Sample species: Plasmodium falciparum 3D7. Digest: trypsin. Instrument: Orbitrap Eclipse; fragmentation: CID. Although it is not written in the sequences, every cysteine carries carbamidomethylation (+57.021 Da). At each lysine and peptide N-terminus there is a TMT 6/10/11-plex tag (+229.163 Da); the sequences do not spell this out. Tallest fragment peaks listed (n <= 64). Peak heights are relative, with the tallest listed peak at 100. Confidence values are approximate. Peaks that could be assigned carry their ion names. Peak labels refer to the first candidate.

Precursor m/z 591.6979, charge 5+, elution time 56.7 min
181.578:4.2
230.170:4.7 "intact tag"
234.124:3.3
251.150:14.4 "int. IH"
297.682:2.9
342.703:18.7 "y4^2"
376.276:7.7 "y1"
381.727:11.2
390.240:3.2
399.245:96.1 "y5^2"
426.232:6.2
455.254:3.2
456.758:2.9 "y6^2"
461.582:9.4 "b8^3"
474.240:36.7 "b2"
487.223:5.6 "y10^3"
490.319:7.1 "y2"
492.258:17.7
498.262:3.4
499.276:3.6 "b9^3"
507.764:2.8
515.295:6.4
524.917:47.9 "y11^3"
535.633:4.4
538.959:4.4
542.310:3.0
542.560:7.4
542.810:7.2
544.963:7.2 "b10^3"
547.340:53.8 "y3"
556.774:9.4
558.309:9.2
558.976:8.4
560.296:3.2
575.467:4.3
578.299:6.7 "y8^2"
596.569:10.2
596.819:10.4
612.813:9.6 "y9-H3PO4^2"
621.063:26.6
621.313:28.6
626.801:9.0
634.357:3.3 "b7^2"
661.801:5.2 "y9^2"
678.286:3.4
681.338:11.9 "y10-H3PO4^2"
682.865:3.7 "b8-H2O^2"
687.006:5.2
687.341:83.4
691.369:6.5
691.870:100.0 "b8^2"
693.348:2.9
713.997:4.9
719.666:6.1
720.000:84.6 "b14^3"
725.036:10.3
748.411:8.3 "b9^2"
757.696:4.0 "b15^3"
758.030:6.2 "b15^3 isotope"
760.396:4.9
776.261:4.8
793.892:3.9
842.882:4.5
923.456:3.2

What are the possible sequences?
EDIHGKEDIHS[+79.9663]NEDIHGNK
Reliability: 99%